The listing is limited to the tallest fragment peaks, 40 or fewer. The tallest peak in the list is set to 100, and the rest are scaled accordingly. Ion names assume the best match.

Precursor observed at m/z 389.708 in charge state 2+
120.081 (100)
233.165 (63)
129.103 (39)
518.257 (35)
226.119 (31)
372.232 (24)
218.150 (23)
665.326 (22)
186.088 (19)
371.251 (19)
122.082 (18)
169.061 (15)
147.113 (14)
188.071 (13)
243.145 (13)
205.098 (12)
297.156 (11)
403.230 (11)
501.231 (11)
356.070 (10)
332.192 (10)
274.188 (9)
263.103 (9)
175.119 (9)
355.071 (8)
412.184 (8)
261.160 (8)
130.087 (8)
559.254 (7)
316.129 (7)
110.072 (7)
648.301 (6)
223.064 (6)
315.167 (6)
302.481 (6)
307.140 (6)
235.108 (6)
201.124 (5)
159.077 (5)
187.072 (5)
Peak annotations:
m/z 147.113: y1
m/z 518.257: y5
m/z 261.160: b2
m/z 332.192: b3
m/z 403.230: b4
m/z 129.103: y1-H2O
m/z 130.087: y1-NH3
m/z 501.231: y5-NH3
m/z 233.165: a2
m/z 186.088: internal AN
m/z 120.081: F immonium
First choice: FIAANDK
Reliability: fairly confident, 85%
Competing matches: another sequence or form (doubtful, 15%)
PTMs: none; Molecular formula: C35H55N9O11; Theoretical neutral mass: 777.4021 Da; Explained intensity: 49%; Taxon: Homo sapiens; Order taken from the database: F1-I2, N5-D6

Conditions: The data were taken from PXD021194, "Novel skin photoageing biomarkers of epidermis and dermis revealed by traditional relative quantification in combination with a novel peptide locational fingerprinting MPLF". The sample is from Homo sapiens. Enzyme used for proteolysis: trypsin. Run on Q Exactive.